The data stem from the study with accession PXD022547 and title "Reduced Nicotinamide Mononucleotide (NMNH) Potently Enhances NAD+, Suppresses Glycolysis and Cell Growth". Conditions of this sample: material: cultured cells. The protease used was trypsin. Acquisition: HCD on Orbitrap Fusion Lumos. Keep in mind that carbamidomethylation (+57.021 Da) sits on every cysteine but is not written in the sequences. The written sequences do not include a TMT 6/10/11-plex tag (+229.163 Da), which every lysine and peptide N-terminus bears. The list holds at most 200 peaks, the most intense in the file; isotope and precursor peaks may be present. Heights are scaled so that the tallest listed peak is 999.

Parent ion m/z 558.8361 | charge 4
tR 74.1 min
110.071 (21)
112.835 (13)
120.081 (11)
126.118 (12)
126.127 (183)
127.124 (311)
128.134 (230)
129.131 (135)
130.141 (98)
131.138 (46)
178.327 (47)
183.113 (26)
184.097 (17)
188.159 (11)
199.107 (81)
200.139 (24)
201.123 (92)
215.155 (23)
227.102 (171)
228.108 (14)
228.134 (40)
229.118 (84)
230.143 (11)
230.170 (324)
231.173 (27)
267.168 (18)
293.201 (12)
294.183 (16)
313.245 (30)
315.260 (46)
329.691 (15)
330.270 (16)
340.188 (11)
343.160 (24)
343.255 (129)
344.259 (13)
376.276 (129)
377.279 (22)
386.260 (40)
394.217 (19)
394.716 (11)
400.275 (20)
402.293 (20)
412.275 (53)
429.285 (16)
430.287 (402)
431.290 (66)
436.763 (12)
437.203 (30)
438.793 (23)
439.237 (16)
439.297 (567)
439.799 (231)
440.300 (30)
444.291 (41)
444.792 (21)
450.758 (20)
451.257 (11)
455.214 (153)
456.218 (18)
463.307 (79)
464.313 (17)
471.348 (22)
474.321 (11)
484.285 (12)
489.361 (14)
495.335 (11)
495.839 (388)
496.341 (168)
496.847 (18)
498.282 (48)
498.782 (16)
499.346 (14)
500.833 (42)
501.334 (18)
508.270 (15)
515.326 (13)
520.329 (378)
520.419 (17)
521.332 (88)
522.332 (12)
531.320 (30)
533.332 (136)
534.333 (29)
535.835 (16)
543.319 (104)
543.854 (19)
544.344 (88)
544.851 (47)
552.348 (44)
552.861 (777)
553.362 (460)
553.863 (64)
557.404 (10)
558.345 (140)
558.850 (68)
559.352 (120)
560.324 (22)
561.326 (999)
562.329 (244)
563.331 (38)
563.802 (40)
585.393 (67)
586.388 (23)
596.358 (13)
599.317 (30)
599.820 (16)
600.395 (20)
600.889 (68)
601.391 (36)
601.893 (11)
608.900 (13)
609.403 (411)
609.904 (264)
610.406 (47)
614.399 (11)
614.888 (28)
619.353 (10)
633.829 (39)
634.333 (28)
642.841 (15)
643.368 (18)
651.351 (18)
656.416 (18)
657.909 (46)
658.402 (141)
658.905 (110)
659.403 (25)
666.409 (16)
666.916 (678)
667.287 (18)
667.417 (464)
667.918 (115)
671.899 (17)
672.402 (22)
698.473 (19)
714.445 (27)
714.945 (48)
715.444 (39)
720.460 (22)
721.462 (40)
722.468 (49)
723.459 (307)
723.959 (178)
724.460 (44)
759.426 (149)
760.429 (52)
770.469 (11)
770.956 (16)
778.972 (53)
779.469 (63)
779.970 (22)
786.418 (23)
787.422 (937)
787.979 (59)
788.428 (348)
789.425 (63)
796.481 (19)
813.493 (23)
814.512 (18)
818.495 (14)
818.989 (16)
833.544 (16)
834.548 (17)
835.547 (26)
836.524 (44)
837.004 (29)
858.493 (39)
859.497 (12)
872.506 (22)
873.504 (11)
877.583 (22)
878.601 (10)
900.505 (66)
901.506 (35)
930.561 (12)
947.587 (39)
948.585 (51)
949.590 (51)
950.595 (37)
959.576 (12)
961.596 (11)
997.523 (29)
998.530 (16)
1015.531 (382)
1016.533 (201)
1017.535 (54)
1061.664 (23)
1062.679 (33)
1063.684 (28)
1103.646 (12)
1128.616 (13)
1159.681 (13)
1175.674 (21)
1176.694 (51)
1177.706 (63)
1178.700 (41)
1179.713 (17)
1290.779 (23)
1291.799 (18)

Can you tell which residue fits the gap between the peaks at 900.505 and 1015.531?
The peaks are 115.026 apart, matching aspartate (D) with residue mass 115.027.

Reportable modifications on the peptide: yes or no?
No, none.

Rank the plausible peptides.
1) ISMPEIDLNLKGSK, 0.99

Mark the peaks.
126.118 reporter ion, 126.127 reporter ion, 127.124 reporter ion, 128.134 reporter ion, 129.131 reporter ion, 130.141 reporter ion, 131.138 reporter ion, 199.107 internal PE-28, 200.139 internal LN-28, 201.123 internal ID-28, 227.102 internal PE, 228.108 internal PE isotope, 228.134 internal LN, 229.118 internal ID, 230.170 intact tag, 231.173 intact tag isotope, 293.201 y4^3+, 315.260 a1, 340.188 internal PEI, 343.160 internal DLN, 343.255 b1, 344.259 b1 isotope, 376.276 y1, 377.279 y1 isotope, 402.293 a2, 412.275 b2-18, 430.287 b2, 431.290 b2 isotope, 439.297 y4^2+, 439.799 y4^2+ isotope, 440.300 y4^2+ 2nd isotope, 455.214 internal PEID, 456.218 internal PEID isotope, 463.307 y2, 464.313 y2 isotope, 471.348 internal LK, 495.839 y5^2+, 496.341 y5^2+ isotope, 496.847 y5^2+ 2nd isotope, 520.329 y3, 521.332 y3 isotope, 522.332 y3 2nd isotope, 533.332 a3, 534.333 a3 isotope, 543.319 b3-18, 543.854 y6-18^2+, 544.344 y6-17^2+, 552.861 y6^2+, 553.362 y6^2+ isotope, 553.863 y6^2+ 2nd isotope, 561.326 b3, 562.329 b3 isotope, 563.331 b3 2nd isotope, 585.393 internal NLK, 600.395 y7-18^2+, 600.889 y7-17^2+, 601.391 y7-17^2+ isotope, 601.893 y7-17^2+ 2nd isotope, 609.403 y7^2+, 609.904 y7^2+ isotope, 610.406 y7^2+ 2nd isotope, 657.909 y8-18^2+, 658.402 y8-17^2+, 658.905 y8-17^2+ isotope, 659.403 y8-17^2+ 2nd isotope, 666.916 y8^2+, 667.417 y8^2+ isotope, 667.918 y8^2+ 2nd isotope, 698.473 internal LNLK, 714.945 y9-17^2+, 715.444 y9-17^2+ isotope, 723.459 y9^2+, 723.959 y9^2+ isotope, 724.460 y9^2+ 2nd isotope, 759.426 a5, 760.429 a5 isotope, 778.972 y10-18^2+, 779.469 y10-17^2+, 779.970 y10-17^2+ isotope, 787.422 b5, 787.979 y10^2+, 788.428 b5 isotope, 789.425 b5 2nd isotope, 872.506 a6, 873.504 a6 isotope, 877.583 y4, 900.505 b6, 901.506 b6 isotope, 997.523 b7-18, 998.530 b7-18 isotope, 1015.531 b7, 1016.533 b7 isotope, 1017.535 b7 2nd isotope, 1128.616 b8

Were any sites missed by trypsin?
1 skipped, after K11.

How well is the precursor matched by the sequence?
We calculate m/z 558.8365, so the error is -0.7 ppm.